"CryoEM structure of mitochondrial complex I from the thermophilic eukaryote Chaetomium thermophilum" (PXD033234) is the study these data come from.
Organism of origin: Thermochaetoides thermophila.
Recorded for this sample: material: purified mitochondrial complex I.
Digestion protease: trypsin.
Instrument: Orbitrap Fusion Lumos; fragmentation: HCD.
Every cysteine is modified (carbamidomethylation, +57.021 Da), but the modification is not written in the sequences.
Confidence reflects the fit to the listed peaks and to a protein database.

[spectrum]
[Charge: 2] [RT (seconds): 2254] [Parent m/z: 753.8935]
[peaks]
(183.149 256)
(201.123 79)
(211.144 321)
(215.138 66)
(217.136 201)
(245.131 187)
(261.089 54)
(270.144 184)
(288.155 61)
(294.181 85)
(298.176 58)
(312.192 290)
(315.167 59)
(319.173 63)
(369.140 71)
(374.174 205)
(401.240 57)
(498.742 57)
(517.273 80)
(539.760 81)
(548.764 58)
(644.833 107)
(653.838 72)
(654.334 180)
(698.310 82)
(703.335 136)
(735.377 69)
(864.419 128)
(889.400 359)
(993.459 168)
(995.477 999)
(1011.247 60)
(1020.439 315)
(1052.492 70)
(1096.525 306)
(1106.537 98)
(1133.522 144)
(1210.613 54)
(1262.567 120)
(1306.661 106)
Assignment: SLPLTPTVSEYGSR (90%)
Modified residues: none | Monoisotopic mass: 1505.7726 Da | Error: -0.1 ppm | Matched intensity: 43% | Cleavages seen: 6 of 13 | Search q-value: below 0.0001 | Source protein: SUN domain-containing protein (CTHT_0022550, G0S4E7) | Location: 811-824 | Taxon: Chaetomium thermophilum | Observed mass: 1505.772 Da | Residues the ladder does not order: S1-L2, P6-V8, S9-Y11, G12-R14
Peaks accounted for: y3+ (319.173); y6+ (698.310); y9+ (995.477); y10+ (1096.525); y10++ (548.764); y12+ (1306.661); y12++ (653.838); b2+ (201.123); b3+ (298.176); y10-H2O++ (539.760); y12-H2O++ (644.833); int. TVS-H2O (270.144); int. TVS (288.155); int. PLT-H2O (294.181); int. PLT (312.192)
Probable second peptide in the scan: IMELMGEADENVR, charge 2, m/z 753.85; its peaks: b2+ (245.131); b3+ (374.174); y4+ (517.273); y6+ (703.335); y8+ (889.400); y9+ (1020.439); y10+ (1133.522); y11+ (1262.567)